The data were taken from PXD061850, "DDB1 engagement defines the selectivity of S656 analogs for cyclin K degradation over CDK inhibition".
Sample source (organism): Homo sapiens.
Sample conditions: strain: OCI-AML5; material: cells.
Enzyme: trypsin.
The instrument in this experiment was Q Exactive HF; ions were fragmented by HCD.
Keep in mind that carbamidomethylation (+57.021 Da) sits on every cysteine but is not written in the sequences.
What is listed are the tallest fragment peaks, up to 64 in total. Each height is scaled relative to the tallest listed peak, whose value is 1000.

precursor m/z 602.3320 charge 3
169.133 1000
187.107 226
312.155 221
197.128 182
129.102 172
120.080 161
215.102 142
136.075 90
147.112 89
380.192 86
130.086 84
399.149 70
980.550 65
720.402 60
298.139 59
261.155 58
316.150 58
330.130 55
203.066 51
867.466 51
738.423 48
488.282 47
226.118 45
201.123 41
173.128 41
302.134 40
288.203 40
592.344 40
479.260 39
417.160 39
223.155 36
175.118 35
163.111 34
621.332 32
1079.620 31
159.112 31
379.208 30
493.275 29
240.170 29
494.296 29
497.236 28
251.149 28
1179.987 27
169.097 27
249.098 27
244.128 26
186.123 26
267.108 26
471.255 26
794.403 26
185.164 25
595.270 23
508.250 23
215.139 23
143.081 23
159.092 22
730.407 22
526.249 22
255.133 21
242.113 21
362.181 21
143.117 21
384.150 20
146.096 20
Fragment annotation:
147.112 → y1 +K
261.155 → y2 +N
488.282 → y4 +QV
738.423 → y6 +HI
867.466 → y7 +E
980.550 → y8 +I
1079.620 → y9 +V
197.128 → b2 +[Delta:H(2)C(2)]-GL
312.155 → b3 +D
526.249 → b5 +VD
129.102 → y1-H2O
130.086 → y1-NH3
244.128 → y2-NH3
471.255 → y4-NH3
595.270 → b6-H2O
169.133 → a2
173.128 → int(SL-CO)
187.107 → int(DV-CO)
201.123 → int(SL)
203.066 → int(DS)
215.102 → int(DV)
223.155 → int(HI-CO)
249.098 → int(EH-H2O)
251.149 → int(HI)
267.108 → int(EH)
298.139 → int(DSL-H2O)
302.134 → int(VDS)
316.150 → int(DSL)
330.130 → int(DVD)
362.181 → int(IEH-H2O)
379.208 → int(HIQ)
380.192 → int(IEH)
417.160 → int(DVDS)
479.260 → int(VIEH)
493.275 → int(IEHI)
508.250 → int(EHIQ)
Assignment: [Delta:H(2)C(2)]-GLDVDSLVIEHIQVNK
Estimated probability: 0.90
Also possible: n/a
Cleavages seen: 10 of 15
Observed mass: 1803.974 Da
Stretches of unproven order: G1-L2, V4-D5, S6-L7, H11-I12, Q13-V14